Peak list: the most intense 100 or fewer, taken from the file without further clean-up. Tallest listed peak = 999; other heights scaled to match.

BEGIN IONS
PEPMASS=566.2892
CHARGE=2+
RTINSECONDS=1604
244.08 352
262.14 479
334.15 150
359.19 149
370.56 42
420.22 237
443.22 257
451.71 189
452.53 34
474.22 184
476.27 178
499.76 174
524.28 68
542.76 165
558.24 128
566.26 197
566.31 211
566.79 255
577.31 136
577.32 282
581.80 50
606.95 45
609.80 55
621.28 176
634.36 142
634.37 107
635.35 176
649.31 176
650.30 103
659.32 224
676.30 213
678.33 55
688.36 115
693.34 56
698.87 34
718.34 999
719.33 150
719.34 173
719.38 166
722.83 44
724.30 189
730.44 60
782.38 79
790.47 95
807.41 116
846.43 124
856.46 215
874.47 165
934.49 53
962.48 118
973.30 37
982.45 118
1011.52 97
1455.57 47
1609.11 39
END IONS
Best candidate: GDIKPFDPDK, almost certain, 99%
Mods: none
Elemental formula: C51H78N12O17
Calculated mass: 1130.5608 Da
Share of listed intensity explained: 26%
Bonds covered: 6 of 9
Protein's organism: Candidatus Lokiarchaeum
Observed mass: 1130.564 Da
Order not fixed by the main ion series: G1-I3, D9-K10
Peak labels:
718.34: y6
262.14: y2
474.22: y4
621.28: y5
719.34: y6 isotope
359.19: y3
846.43: y7

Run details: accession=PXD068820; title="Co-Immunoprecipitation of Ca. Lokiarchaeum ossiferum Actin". The sample was sourced from Candidatus Lokiarchaeum ossiferum. Sample conditions: material: formaldehyde-crosslinked cell lysate; treatment: IgG beads (control); extract: immunoprecipitation, on-bead digest. The protease used was trypsin. The mass spectrometer was timsTOF HT.